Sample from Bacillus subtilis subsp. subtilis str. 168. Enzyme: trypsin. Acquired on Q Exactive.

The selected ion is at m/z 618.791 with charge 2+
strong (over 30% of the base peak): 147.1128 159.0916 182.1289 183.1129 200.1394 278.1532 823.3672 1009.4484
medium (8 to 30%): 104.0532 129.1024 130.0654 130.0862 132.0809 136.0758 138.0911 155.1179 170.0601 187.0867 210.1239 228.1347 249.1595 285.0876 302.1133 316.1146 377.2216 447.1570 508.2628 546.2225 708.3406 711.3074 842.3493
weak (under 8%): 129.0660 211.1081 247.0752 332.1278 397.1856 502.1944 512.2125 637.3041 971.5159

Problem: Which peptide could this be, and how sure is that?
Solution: QVWDAEMVMK, probability 99%

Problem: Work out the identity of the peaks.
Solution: 159.0916 [imm. W]; 200.1394 [a2]; 1009.4484 [y8]; 278.1532 [y2]; 823.3672 [y7]; 147.1128 [y1]; 210.1239 [b2-H2O]; 129.1024 [y1-H2O]; 708.3406 [y6]; 130.0862 [y1-NH3]; 508.2628 [y4]; 104.0532 [imm. M]; 377.2216 [y3]; 228.1347 [b2]; 842.3493 [b7-H2O]; 711.3074 [b6-H2O]; 302.1133 [int. WD]; 316.1146 [int. DAE]; 447.1570 [int. DAEM]; 637.3041 [y5]; 332.1278 [int. AEM]; 211.1081 [b2-NH3]; 397.1856 [b3-NH3]; 502.1944 [int. WDAE]; 512.2125 [b4-NH3]

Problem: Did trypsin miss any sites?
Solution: No, none.

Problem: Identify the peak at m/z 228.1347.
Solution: m/z 228.1347 is labelled b2, which refers to the first 2 residues (QV), charge 1+.

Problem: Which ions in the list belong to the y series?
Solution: y1, y2, y3, y4, y5, y6, y7 and y8.

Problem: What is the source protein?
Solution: Alanine dehydrogenase (ald, Q08352), residues 63 to 72.